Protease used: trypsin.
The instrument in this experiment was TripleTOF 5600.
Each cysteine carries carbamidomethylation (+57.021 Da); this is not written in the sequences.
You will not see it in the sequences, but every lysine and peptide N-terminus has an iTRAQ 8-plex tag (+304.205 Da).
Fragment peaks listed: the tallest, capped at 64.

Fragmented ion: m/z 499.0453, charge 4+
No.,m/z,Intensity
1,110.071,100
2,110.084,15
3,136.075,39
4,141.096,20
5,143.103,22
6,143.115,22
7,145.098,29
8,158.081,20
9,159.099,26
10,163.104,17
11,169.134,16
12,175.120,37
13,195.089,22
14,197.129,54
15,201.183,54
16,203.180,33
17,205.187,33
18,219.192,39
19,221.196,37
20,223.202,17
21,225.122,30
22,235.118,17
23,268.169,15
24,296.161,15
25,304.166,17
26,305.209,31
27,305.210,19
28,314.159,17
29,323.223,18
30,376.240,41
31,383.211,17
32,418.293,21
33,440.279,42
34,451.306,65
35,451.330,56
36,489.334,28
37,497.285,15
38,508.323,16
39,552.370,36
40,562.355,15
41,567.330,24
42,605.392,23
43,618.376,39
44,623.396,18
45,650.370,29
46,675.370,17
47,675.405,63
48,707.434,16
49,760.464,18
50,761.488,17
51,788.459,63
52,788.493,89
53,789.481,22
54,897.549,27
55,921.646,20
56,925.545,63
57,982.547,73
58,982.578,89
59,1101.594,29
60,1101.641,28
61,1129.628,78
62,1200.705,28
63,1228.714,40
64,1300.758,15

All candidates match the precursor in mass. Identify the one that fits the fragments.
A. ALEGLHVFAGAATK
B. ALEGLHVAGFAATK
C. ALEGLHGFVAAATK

Best fit: C

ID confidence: high, 99%
Matched peaks:
y2+ 552.370
y3+ 623.396
b2+ 489.334
b3+ 618.376
b4+ 675.405
b5+ 788.493
b6+ 925.545
b7+ 982.547
b8+ 1129.628
b9+ 1228.714
b10++ 650.370
y2-NH3++ 268.169
y3-H2O+ 605.392
y10-H2O+ 1300.758
a6+ 897.549
a8+ 1101.641
a9+ 1200.705
int GFV 304.166
imm. H 110.071
cleaved tag 305.210